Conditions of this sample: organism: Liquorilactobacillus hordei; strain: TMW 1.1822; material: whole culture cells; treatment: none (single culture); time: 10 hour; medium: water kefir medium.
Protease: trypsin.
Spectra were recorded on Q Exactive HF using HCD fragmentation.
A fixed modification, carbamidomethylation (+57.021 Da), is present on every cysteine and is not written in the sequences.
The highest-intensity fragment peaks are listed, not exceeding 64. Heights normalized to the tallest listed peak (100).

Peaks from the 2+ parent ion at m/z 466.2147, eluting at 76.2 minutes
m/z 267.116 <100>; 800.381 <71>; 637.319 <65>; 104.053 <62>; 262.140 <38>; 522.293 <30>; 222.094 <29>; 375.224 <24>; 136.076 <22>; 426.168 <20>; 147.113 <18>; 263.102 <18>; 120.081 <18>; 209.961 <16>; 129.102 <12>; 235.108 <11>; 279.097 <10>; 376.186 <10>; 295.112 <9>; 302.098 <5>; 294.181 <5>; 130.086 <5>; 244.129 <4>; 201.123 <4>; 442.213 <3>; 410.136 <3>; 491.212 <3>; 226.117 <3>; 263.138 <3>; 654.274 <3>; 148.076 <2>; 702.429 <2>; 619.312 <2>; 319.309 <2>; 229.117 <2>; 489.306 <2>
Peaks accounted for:
104.053 imm(M)
120.081 imm(F)
129.102 y1-H2O+
130.086 y1-NH3+
136.076 imm(Y)
147.113 y1+
201.123 internal LD-CO
229.117 internal LD
235.108 internal DF-CO
244.129 y2-H2O+
262.140 y2+
263.102 internal DF
267.116 a2+
279.097 internal YD
295.112 b2+
375.224 y3+
376.186 internal DFL
410.136 b3+
426.168 internal YDF
491.212 internal DFLD
522.293 y4+
619.312 y5-H2O+
637.319 y5+
800.381 y6+
Rank 1: MYDFLDK [near certain]
Modifications: none
Formula: C43H62N8O13S
Monoisotopic mass: 930.4157 Da
Precursor mass error: -0.9 ppm
Matched intensity: 88%
Cleavages seen: 6 of 6
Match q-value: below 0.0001
Observed mass: 930.415 Da
Stretches of unproven order: none